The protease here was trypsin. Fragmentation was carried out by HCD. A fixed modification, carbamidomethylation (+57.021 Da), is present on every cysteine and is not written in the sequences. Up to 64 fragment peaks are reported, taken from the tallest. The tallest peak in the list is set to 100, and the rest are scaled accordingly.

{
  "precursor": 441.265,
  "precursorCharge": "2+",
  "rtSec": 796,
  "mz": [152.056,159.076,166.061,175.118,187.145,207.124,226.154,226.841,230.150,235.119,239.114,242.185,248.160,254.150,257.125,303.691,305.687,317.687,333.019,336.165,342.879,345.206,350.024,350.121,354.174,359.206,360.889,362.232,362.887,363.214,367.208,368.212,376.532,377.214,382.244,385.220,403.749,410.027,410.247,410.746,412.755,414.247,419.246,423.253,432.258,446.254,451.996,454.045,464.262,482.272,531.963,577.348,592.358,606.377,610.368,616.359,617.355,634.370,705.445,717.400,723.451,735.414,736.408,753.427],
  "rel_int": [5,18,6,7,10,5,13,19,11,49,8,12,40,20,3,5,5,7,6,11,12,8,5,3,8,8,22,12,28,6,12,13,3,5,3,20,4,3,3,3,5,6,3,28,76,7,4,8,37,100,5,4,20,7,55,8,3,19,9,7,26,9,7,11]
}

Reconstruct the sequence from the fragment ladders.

The neutral mass is 880.515 Da for the 2+ precursor at m/z 441.265.

y ions, from the C-terminus, starting at water plus a proton (19.018):
y2 248.160: +229.142 = a gap (could be K + T, in either order)
y3 385.220: +137.060 = H
y4 482.272: +97.052 = P
y5 610.368: +128.096 = K
y6 723.451: +113.083 = L/I
From: last y ion; to: whole peptide (MH+); difference: 158.07 = a gap (could be A + S, or G + T, in either order)

From a start of one proton (1.007), the b ions read from the N-terminal end:
b2 159.076: +158.069 = a gap (could be A + S, or G + T, in either order)
b? 634.370: +475.294 = a gap of unknown composition
b? 735.414: +101.044 = T
Delta (MH+ - H2O - last b): 128.10 = K

The steps fix [158.069 Da]LKPHTK, where a mass stands for residues that they leave open. Any L could be I.

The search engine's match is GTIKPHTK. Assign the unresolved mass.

158.069: GT, 158.069 by calculation
Calculated mass 880.513 Da; observed 880.515 Da.

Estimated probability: 99%
Matched peaks: 482.272: y4, 432.258: p-18^2+, 610.368: y5, 235.119: internal PH, 248.160: y2, 464.262: y4-18, 723.451: y6, 592.358: y5-18, 254.150: b3-18, 385.220: y3, 634.370: b6, 159.076: b2, 226.154: internal KP, 368.212: b7^2+, 367.208: y3-18, 362.232: y6^2+, 242.185: internal IK, 336.165: internal PHT, 230.150: y2-18, 735.414: b7, 705.445: y6-18, 359.206: b7-18^2+, 616.359: b6-18, 239.114: internal HT, 317.687: b6^2+, 717.400: b7-18, 363.214: internal KPH, 412.755: y7^2+, 305.687: y5^2+, 207.124: internal PH-28, 403.749: y7-18^2+, 382.244: b4-18